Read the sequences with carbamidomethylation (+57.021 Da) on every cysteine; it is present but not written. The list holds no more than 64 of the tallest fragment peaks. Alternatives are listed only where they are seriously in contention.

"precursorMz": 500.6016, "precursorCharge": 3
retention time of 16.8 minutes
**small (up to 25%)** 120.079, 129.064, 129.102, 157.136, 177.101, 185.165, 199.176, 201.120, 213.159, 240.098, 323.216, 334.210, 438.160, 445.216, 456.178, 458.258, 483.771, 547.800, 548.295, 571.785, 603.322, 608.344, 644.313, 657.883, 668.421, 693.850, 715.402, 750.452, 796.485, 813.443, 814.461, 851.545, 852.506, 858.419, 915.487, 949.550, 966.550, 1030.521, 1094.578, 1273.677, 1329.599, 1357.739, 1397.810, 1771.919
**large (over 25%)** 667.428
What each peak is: 667.428 = y(6), 334.210 = y(6) 2+, 814.461 = y(7) +M[Oxidation], 915.487 = y(8) +T, 458.258 = y(8) 2+, 1030.521 = y(9) +D, 644.313 = y(11) 2+ +EQ, 693.850 = y(12) 2+ +V, 213.159 = b(2) +IV, 750.452 = y(7)-CH4SO, 185.165 = a(2)
Potential peptides:
1. IVEQDTM[Oxidation]PPKGLR (prob. 0.99)
Modifications: oxidation on M7
Chemical formula: C64H110N18O21S
Calculated monoisotopic mass: 1498.7814 Da
Error: +1.1 ppm
Explained intensity: 46%
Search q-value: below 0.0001
Observed mass: 1498.783 Da

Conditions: Sampled organism(s): Cyprinus carpio. Recorded for this sample: material: skin mucus; treatment: Ichthyophthirius multifiliis exposure by cohabitation; time: 9 days post-exposure; group: exposed 9 days. Proteolytic enzyme: trypsin. Source instrument: TripleTOF 5600.